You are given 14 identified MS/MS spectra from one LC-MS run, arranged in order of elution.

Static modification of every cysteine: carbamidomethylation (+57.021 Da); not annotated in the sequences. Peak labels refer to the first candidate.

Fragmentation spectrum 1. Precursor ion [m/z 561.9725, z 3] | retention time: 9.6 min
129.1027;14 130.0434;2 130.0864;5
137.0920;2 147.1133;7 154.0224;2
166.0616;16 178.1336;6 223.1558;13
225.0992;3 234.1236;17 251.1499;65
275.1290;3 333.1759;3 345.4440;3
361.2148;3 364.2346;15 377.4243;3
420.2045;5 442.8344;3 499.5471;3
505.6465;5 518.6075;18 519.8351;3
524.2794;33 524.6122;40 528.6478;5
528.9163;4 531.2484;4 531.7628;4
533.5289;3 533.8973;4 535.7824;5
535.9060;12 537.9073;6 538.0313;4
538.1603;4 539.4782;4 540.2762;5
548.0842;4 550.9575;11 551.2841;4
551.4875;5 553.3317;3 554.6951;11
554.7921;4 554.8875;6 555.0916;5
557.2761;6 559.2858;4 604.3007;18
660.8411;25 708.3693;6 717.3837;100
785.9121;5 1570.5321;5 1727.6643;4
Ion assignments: 129.1027 -> y1-H2O | 130.0864 -> y1-NH3 | 147.1133 -> y1 | 223.1558 -> a2 | 225.0992 -> int(HS) | 251.1499 -> b2 | 333.1759 -> y3 | 364.2346 -> b3 | 420.2045 -> y4 | 524.2794 -> y13^3 | 524.6122 -> y13^3 M+1 | 531.7628 -> y9-NH3^2 | 540.2762 -> y9^2 | 604.3007 -> y10^2 | 660.8411 -> y11^2 | 717.3837 -> y12^2 | 785.9121 -> y13^2
Ranking:
1) LHLIQHQRTHSGEK, 0.99

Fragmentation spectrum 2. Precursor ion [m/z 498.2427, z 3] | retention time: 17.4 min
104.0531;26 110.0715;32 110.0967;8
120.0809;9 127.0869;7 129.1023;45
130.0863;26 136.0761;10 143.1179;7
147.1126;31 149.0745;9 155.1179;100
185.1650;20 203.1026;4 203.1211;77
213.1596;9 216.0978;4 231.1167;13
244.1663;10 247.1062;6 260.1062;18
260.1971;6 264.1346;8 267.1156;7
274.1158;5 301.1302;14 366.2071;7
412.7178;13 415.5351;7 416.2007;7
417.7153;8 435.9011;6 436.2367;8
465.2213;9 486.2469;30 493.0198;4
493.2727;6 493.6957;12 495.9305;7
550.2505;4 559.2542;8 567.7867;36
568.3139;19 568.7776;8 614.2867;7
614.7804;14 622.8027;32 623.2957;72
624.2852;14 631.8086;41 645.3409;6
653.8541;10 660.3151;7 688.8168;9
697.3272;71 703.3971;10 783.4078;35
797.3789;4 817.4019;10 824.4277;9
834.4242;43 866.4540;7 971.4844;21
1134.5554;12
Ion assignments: 104.0531 -> imm(M) | 110.0715 -> imm(H) | 129.1023 -> y1-H2O | 130.0863 -> y1-NH3 | 136.0761 -> imm(Y) | 147.1126 -> y1 | 203.1211 -> a2 | 231.1167 -> b2 | 260.1062 -> int(MQ) | 260.1971 -> y2 | 301.1302 -> int(YH) | 417.7153 -> y7^2 | 465.2213 -> y11^3 | 486.2469 -> y8^2 | 622.8027 -> y10-H2O^2 | 623.2957 -> y10-NH3^2 | 631.8086 -> y10^2 | 688.8168 -> y11-NH3^2 | 697.3272 -> y11^2 | 817.4019 -> y7-NH3 | 834.4242 -> y7 | 971.4844 -> y8 | 1134.5554 -> y9
Ranking:
1) VMQYHGCRSNIK, 0.99

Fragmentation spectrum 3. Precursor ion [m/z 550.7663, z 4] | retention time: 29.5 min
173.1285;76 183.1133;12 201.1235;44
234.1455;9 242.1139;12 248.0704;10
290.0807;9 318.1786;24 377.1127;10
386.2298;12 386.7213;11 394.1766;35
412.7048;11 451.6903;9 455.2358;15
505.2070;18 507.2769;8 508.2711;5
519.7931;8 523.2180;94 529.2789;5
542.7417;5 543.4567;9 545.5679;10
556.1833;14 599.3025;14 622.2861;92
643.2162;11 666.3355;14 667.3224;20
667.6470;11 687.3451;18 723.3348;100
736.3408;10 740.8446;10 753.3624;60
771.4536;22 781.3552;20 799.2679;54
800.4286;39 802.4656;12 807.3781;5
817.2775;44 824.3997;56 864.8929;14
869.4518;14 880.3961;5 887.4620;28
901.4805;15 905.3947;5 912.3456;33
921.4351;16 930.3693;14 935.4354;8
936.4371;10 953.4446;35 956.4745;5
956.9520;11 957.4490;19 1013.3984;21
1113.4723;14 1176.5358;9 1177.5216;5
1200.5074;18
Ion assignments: 173.1285 -> a2 | 183.1133 -> b2-H2O | 201.1235 -> b2 | 318.1786 -> y3 | 377.1127 -> int(SCE) | 412.7048 -> y8^2 | 455.2358 -> y4 | 666.3355 -> y6 | 667.3224 -> y19^3 | 736.3408 -> y7-NH3 | 753.3624 -> y7 | 807.3781 -> y8-NH3 | 824.3997 -> y8 | 864.8929 -> y16^2 | 869.4518 -> b9-H2O | 887.4620 -> b9 | 921.4351 -> y17^2 | 935.4354 -> y9-H2O | 953.4446 -> y9 | 956.9520 -> y18^2 | 957.4490 -> y18^2 M+1 | 1113.4723 -> y10 | 1200.5074 -> y11
Ranking:
1) VTSALSRDGISCEASNPHGNK, 0.99
Probable co-eluting peptide: DGDMHSSSLTVECSK, charge 3, m/z 551.57; its peaks: 234.1455 -> y2 | 394.1766 -> y3 | 523.2180 -> y4 | 556.1833 -> b5 | 622.2861 -> y5 | 643.2162 -> b6 | 723.3348 -> y6 | 817.2775 -> b8 | 930.3693 -> b9

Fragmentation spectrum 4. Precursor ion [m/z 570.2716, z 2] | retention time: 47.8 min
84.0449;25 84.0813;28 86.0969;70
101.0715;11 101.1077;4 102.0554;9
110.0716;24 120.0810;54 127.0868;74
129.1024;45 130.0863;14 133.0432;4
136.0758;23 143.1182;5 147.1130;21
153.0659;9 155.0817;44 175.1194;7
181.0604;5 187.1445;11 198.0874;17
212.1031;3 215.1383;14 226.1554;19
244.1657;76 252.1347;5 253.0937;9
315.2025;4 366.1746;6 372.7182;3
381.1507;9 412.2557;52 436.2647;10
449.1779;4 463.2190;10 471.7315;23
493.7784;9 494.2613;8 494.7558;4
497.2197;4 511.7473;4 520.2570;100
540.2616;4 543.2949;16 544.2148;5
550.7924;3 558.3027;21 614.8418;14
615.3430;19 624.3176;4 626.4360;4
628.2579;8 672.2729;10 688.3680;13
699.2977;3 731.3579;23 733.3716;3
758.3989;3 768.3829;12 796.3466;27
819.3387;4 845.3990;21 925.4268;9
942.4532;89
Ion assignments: 84.0813 -> imm(K-NH3) | 101.1077 -> imm(K) | 129.1024 -> y1-H2O | 130.0863 -> y1-NH3 | 147.1130 -> y1 | 198.0874 -> b2 | 212.1031 -> int(PN) | 226.1554 -> y2-H2O | 244.1657 -> y2 | 315.2025 -> y3 | 366.1746 -> int(PPNG) | 412.2557 -> y4 | 449.1779 -> b5-NH3 | 463.2190 -> y9-NH3^2 | 471.7315 -> y9^2 | 497.2197 -> int(PPNGM) | 511.7473 -> y10-NH3^2 | 520.2570 -> y10^2 | 543.2949 -> y5 | 628.2579 -> int(PPNGMM) | 731.3579 -> y7 | 845.3990 -> y8 | 925.4268 -> y9-NH3 | 942.4532 -> y9
Ranking:
1) (+43.01)-GPPNGMMPAPK, 0.99

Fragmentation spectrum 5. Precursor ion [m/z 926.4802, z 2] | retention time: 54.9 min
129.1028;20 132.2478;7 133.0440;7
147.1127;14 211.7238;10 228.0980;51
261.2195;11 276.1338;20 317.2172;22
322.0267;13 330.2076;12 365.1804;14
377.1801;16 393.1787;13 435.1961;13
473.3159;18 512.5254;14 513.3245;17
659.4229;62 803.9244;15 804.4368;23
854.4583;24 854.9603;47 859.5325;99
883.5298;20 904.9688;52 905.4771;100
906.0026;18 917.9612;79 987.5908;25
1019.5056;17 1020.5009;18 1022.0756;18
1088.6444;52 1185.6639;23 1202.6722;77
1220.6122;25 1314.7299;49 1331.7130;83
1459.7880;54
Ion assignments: 129.1028 -> y1-H2O | 147.1127 -> y1 | 228.0980 -> b2-H2O | 276.1338 -> int(FQ) | 317.2172 -> y3 | 365.1804 -> a3 | 377.1801 -> int(TFQ) | 393.1787 -> b3 | 473.3159 -> y4 | 659.4229 -> y6 | 803.9244 -> y14^2 | 854.4583 -> y15^2 | 854.9603 -> y15^2 M+1 | 859.5325 -> y8 | 917.9612 -> precursor-NH3^2 | 987.5908 -> y9 | 1088.6444 -> y10 | 1185.6639 -> y11-NH3 | 1202.6722 -> y11 | 1331.7130 -> y12 | 1459.7880 -> y13
Ranking:
1) (+43.01)-TTFQENTQSISVRGIK, 0.99

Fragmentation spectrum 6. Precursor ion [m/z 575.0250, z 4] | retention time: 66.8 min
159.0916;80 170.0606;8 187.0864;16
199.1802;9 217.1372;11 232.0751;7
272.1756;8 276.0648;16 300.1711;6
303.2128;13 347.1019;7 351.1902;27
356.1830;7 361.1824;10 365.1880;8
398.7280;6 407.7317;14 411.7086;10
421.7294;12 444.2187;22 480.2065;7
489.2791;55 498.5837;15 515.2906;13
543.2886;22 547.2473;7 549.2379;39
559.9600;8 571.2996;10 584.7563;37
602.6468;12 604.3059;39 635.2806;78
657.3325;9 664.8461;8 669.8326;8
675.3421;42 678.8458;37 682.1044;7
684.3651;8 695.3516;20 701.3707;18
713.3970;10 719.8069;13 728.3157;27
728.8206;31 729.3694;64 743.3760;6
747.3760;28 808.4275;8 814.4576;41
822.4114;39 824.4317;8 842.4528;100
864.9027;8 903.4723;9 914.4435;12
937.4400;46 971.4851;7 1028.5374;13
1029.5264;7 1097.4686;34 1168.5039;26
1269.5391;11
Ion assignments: 159.0916 -> imm(W) | 232.0751 -> int(AC) | 272.1756 -> int(WL-CO) | 276.0648 -> int(CD) | 300.1711 -> int(WL) | 303.2128 -> y2 | 347.1019 -> int(ACD) | 356.1830 -> b6-H2O^2 | 365.1880 -> b6^2 | 411.7086 -> y7^2 | 421.7294 -> b7^2 | 444.2187 -> b4 | 489.2791 -> y4 | 515.2906 -> a5 | 543.2886 -> b5 | 549.2379 -> y9^2 | 571.2996 -> int(ERVW) | 584.7563 -> y10^2 | 604.3059 -> y5 | 635.2806 -> y11^2 | 657.3325 -> y6-H2O | 675.3421 -> y6 | 701.3707 -> a6 | 719.8069 -> y12-NH3^2 | 728.3157 -> y12^2 | 728.8206 -> y12^2 M+1 | 729.3694 -> b6 | 814.4576 -> a7 | 822.4114 -> y7 | 842.4528 -> b7 | 937.4400 -> y8 | 1028.5374 -> b8 | 1097.4686 -> y9 | 1168.5039 -> y10
Ranking:
1) GTERVWLWTACDFADGERK, 0.99

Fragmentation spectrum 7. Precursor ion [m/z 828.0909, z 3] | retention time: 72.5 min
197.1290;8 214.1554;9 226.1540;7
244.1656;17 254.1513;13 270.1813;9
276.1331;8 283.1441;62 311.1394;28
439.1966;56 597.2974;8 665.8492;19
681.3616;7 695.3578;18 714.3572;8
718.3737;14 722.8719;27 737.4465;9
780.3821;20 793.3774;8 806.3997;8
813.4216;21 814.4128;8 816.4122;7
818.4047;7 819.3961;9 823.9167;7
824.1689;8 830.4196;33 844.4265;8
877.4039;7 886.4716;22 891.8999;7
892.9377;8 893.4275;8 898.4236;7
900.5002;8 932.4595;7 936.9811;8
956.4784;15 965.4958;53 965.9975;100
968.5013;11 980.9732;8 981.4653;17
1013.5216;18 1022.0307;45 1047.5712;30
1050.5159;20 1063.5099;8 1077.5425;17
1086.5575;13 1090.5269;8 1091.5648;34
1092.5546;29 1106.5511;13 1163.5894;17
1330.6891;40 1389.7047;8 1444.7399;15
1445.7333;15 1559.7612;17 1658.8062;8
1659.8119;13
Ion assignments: 226.1540 -> y2-H2O | 244.1656 -> y2 | 276.1331 -> int(FQ) | 283.1441 -> a2 | 311.1394 -> b2 | 439.1966 -> b3 | 665.8492 -> y11^2 | 714.3572 -> y12-NH3^2 | 722.8719 -> y12^2 | 737.4465 -> y6 | 780.3821 -> y13^2 | 806.3997 -> b7-NH3 | 886.4716 -> y15^2 | 900.5002 -> y7 | 936.9811 -> y16^2 | 956.4784 -> y17-H2O^2 | 965.4958 -> y17^2 | 965.9975 -> y17^2 M+1 | 1013.5216 -> y18-NH3^2 | 1022.0307 -> y18^2 | 1047.5712 -> y8 | 1077.5425 -> y19-NH3^2 | 1330.6891 -> y11 | 1444.7399 -> y12 | 1445.7333 -> y12 M+1 | 1559.7612 -> y13 | 1658.8062 -> y14 | 1659.8119 -> y14 M+1
Ranking:
1) YFQIGTIVDNPADFYHSRIPK at M+1, 0.90

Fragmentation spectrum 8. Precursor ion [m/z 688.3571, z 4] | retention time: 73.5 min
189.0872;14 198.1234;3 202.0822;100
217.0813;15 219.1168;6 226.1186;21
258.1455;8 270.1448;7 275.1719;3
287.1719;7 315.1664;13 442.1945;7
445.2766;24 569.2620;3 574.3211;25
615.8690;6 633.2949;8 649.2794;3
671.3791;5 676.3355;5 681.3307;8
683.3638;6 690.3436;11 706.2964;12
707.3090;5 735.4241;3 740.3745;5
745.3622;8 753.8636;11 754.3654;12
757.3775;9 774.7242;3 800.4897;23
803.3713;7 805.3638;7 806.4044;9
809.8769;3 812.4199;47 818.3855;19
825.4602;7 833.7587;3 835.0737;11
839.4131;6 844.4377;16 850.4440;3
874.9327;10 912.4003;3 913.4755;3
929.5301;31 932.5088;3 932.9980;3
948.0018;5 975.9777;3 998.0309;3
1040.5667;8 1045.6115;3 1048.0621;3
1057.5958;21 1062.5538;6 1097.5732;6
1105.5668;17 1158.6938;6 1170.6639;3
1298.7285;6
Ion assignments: 189.0872 -> int(SE-CO) | 198.1234 -> int(PQ-CO) | 202.0822 -> b2 | 217.0813 -> int(SE) | 226.1186 -> int(PQ) | 258.1455 -> y2-NH3 | 275.1719 -> y2 | 287.1719 -> a3 | 315.1664 -> b3 | 442.1945 -> int(PQSE) | 445.2766 -> y4 | 574.3211 -> y5 | 800.4897 -> y7 | 812.4199 -> y21^3 | 929.5301 -> y8 | 948.0018 -> y16^2 | 1040.5667 -> y9-NH3 | 1057.5958 -> y9 | 1105.5668 -> y19^2 | 1170.6639 -> y10 | 1298.7285 -> y11
Ranking:
1) SNIPQSEVSHKEDQIQEILEGLQK at M+1, 0.90

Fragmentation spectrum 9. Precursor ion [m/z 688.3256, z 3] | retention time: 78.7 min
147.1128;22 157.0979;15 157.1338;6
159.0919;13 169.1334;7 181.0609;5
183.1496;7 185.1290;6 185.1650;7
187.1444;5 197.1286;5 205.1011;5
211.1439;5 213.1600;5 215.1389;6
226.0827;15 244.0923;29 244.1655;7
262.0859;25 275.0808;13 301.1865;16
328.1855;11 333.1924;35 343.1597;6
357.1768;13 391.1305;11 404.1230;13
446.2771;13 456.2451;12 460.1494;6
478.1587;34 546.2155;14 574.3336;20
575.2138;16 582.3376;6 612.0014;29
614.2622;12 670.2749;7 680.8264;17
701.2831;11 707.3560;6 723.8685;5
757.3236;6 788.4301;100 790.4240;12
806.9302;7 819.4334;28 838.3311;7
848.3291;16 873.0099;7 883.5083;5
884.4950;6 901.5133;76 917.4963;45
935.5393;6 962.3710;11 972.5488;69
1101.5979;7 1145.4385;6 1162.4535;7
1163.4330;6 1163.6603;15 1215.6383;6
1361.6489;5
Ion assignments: 147.1128 -> y1 | 157.1338 -> int(AL-CO) | 159.0919 -> imm(W) | 183.1496 -> int(PL-CO) | 185.1290 -> int(AL) | 185.1650 -> int(LV-CO) | 211.1439 -> int(PL) | 213.1600 -> int(LV) | 226.0827 -> int(NE-H2O) | 244.0923 -> int(NE) | 262.0859 -> b2 | 275.0808 -> int(CN) | 328.1855 -> int(LVD) | 333.1924 -> y2 | 343.1597 -> int(VDQ) | 357.1768 -> int(DQL) | 391.1305 -> b3 | 404.1230 -> int(CNE) | 446.2771 -> y3 | 456.2451 -> int(LVDQ) | 460.1494 -> b4-H2O | 478.1587 -> b4 | 574.3336 -> y4 | 575.2138 -> b5 | 614.2622 -> int(PLCNE) | 788.4301 -> y6 | 848.3291 -> b7 | 883.5083 -> y7-H2O | 884.4950 -> y7-NH3 | 901.5133 -> y7 | 962.3710 -> b8 | 972.5488 -> y8 | 1101.5979 -> y9 | 1162.4535 -> b10 | 1215.6383 -> y10
Ranking:
1) NM(+15.99)ESPLCNEALVDQLWK, 0.99

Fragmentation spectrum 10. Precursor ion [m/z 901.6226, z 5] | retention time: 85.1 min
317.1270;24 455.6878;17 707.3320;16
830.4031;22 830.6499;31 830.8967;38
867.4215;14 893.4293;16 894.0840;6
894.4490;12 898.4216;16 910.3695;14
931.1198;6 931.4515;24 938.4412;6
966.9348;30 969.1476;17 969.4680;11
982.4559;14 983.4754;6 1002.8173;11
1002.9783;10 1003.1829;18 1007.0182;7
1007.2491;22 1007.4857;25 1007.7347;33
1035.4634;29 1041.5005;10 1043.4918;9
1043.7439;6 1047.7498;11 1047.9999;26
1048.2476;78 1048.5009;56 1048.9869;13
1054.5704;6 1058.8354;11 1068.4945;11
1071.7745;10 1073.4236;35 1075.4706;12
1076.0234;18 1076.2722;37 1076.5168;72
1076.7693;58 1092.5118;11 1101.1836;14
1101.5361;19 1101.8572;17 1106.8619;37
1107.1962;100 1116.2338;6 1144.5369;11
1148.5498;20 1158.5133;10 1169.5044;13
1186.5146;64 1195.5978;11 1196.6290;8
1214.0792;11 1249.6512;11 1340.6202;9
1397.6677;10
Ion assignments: 317.1270 -> b2 | 455.6878 -> b6^2 | 910.3695 -> b6 | 931.1198 -> y23^3 | 966.9348 -> y16^2 | 1035.4634 -> y17^2 | 1073.4236 -> b7 | 1106.8619 -> y28^3 | 1107.1962 -> y28^3 M+1 | 1148.5498 -> y19^2 | 1158.5133 -> a8 | 1169.5044 -> b8-NH3 | 1186.5146 -> b8 | 1214.0792 -> y20^2
Ranking:
1) (+43.01)-CLYCNRYLPTDTLLNHMLIHGLSCPYCRSTFNDVEK, 0.90

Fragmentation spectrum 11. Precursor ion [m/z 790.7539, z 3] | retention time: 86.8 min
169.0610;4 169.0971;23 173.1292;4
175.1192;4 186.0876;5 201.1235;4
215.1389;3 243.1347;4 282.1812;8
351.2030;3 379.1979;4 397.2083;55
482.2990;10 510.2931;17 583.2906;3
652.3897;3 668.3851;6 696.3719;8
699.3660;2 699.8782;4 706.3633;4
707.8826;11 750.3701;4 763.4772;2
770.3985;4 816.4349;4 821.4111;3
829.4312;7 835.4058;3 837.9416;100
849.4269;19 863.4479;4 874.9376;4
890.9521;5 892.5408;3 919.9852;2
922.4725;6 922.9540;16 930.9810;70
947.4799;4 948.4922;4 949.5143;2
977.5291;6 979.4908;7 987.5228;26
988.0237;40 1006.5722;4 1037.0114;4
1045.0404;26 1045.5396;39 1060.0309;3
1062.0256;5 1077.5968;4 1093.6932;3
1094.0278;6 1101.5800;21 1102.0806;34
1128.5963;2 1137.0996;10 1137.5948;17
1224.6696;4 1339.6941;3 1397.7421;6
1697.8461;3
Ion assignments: 169.0971 -> b2 | 175.1192 -> y1 | 215.1389 -> int(IT) | 282.1812 -> b3 | 379.1979 -> b4-H2O | 397.2083 -> b4 | 482.2990 -> a5 | 510.2931 -> b5 | 696.3719 -> b6 | 699.3660 -> y12-NH3^2 | 707.8826 -> y12^2 | 829.4312 -> y14-NH3^2 | 837.9416 -> y14^2 | 863.4479 -> y7-NH3 | 922.4725 -> y15-NH3^2 | 930.9810 -> y15^2 | 977.5291 -> y8 | 987.5228 -> y16^2 | 988.0237 -> y16^2 M+1 | 1045.0404 -> y17^2 | 1045.5396 -> y17^2 M+1 | 1101.5800 -> y18^2 | 1102.0806 -> y18^2 M+1 | 1137.0996 -> y19^2 | 1137.5948 -> y19^2 M+1 | 1397.7421 -> y12-NH3
Ranking:
1) PALDIWPYPSPRPTFGITWR, 0.90

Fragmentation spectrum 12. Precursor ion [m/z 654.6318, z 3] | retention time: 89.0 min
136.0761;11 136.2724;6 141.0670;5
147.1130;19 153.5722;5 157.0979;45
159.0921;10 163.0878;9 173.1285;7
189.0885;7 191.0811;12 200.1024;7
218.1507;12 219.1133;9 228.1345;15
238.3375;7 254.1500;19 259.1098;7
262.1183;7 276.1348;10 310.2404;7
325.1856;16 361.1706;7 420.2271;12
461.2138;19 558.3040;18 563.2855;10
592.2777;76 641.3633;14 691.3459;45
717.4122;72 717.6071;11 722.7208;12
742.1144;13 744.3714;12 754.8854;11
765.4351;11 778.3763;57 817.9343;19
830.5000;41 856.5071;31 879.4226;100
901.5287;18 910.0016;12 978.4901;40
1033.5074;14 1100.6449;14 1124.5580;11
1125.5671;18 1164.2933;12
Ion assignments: 147.1130 -> y1 | 157.0979 -> b1 | 189.0885 -> int(TS) | 218.1507 -> y2 | 228.1345 -> b2 | 420.2271 -> y4 | 563.2855 -> y11^2 | 592.2777 -> y6 | 691.3459 -> y7 | 778.3763 -> y8 | 879.4226 -> y9 | 978.4901 -> y10 | 1125.5671 -> y11
Ranking:
1) (+43.01)-LACTSCTFVTSVGDAMAK, 0.99

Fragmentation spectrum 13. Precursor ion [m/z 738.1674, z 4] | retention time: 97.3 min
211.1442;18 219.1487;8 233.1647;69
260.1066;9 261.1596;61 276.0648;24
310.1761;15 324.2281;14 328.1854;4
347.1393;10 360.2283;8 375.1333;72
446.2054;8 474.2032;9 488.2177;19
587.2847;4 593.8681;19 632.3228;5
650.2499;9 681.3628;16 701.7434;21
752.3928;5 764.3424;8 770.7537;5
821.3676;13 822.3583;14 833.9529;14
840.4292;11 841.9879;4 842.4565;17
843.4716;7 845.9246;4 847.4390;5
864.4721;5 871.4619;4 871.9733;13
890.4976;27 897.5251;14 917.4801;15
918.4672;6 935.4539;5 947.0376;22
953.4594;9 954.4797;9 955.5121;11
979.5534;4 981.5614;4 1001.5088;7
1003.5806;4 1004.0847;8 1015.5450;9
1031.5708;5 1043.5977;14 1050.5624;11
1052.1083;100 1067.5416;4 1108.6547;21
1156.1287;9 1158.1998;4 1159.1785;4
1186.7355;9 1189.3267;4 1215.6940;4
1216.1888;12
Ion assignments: 211.1442 -> int(LP) | 233.1647 -> a2 | 260.1066 -> int(VC) | 261.1596 -> b2 | 276.0648 -> int(CD) | 310.1761 -> y2 | 324.2281 -> int(LPL) | 328.1854 -> int(DVL) | 360.2283 -> b3 | 375.1333 -> int(VCD) | 474.2032 -> int(VCDV) | 488.2177 -> int(CDVL) | 593.8681 -> y10^2 | 701.7434 -> y18^3 | 833.9529 -> y14^2 | 847.4390 -> b7 | 890.4976 -> y15^2 | 947.0376 -> y16^2 | 1003.5806 -> y17^2 | 1004.0847 -> y17^2 M+1 | 1043.5977 -> y18-NH3^2 | 1052.1083 -> y18^2 | 1108.6547 -> y19^2 | 1186.7355 -> y10 | 1215.6940 -> y21^2
Ranking:
1) LFVCDVLPLIINNHDVRLPANLLYK, 0.99

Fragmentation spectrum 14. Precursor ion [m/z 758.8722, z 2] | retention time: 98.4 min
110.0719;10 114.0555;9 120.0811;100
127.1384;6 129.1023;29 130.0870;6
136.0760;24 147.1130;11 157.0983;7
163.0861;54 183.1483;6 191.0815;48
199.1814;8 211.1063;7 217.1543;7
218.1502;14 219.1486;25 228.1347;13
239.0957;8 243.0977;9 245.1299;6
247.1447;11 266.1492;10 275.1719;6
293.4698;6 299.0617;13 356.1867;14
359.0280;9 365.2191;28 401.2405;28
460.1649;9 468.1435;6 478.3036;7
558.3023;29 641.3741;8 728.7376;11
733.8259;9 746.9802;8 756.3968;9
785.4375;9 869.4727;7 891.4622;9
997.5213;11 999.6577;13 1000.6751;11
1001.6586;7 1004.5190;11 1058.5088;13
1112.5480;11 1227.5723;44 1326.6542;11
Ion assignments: 120.0811 -> imm(F) | 129.1023 -> y1-H2O | 130.0870 -> y1-NH3 | 136.0760 -> imm(Y) | 147.1130 -> y1 | 163.0861 -> a1 | 191.0815 -> b1 | 218.1502 -> y2 | 365.2191 -> y3 | 478.3036 -> y4 | 641.3741 -> y5 | 756.3968 -> y6 | 869.4727 -> y7 | 997.5213 -> y8 | 1112.5480 -> y9 | 1227.5723 -> y10 | 1326.6542 -> y11
Ranking:
1) (+43.01)-FVDDQLDYLFAK, 0.99

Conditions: Species of origin: Homo sapiens. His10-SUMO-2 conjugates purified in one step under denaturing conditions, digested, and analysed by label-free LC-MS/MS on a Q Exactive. Sample conditions: strain: U2OS; treatment: untreated; time: 0 h; extract: His10-SUMO-2 conjugate purification (denaturing). The peptides come from proteins digested with trypsin. MS/MS fragmentation: HCD.